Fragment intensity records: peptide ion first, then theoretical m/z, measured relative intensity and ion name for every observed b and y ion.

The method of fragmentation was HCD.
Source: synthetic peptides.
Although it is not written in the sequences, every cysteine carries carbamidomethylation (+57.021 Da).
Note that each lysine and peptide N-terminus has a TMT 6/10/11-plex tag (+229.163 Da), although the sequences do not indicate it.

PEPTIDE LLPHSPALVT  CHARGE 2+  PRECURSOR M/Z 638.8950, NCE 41
110.071 16 imm H
120.066 1 y1
219.134 3 y2
343.254 34 b1
389.245 76 b5^2
437.771 41 b6^2
456.338 100 b2
473.290 45 b7^2
529.832 2 b8^2
553.391 19 b3
690.450 20 b4
777.482 13 b5
945.572 1 b7

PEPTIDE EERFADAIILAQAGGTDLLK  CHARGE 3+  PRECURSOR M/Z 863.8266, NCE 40
322.682 4 b3^2
359.213 6 b1
376.276 78 y1
431.735 2 b5^2
488.255 3 b2
489.248 98 b6^2
489.360 43 y2
524.767 58 b7^2
581.309 100 b8^2
602.444 41 y3
637.851 95 b9^2
644.357 4 b3
694.393 53 b10^2
717.471 15 y4
729.911 24 b11^2
793.941 11 b12^2
829.459 2 b13^2
862.462 2 b5
864.509 7 y15^2
875.540 14 y6
932.561 41 y7
977.489 44 b6
994.518 3 b17^2
1003.599 26 y8
1048.526 27 b7
1131.657 8 y9
1161.610 36 b8
1202.694 10 y10
1274.694 21 b9
1315.778 4 y11
1387.778 7 b10
1458.815 6 b11

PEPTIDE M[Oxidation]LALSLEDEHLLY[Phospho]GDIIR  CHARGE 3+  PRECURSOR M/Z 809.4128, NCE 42
175.119 100 y1
288.203 20 y2
377.206 22 b1
401.287 88 y3
490.290 19 b2
516.314 7 y4
561.327 28 b3
573.336 26 y5
590.300 10 y9^2
674.411 23 b4
692.853 4 b10^2
761.443 20 b5
816.365 32 y6
874.527 2 b6
929.449 65 y7
1003.570 2 b7
1025.516 2 y17^2
1042.533 51 y8
1118.596 8 b8
1179.592 7 y9
1247.639 9 b9
1423.662 2 y11

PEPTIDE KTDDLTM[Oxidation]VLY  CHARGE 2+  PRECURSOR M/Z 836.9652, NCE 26
295.165 4 y2
516.310 2 b5^2
566.834 9 b6^2
587.428 1 b1
640.352 52 b7^2
689.886 100 b8^2
746.428 87 b9^2
803.503 5 b3
918.530 6 b4
1031.614 3 b5
1132.661 5 b6
1279.697 3 b7
1378.765 3 b8

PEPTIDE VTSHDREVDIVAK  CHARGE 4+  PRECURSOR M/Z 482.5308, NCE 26
224.160 5 y2^2
273.694 4 y3^2
376.276 26 y1
423.553 42 b9^3
447.313 83 y2
461.247 6 b10^3
494.270 2 b11^3
546.381 11 y3
634.825 87 b9^2
659.465 1 y4
691.367 100 b10^2
740.901 14 b11^2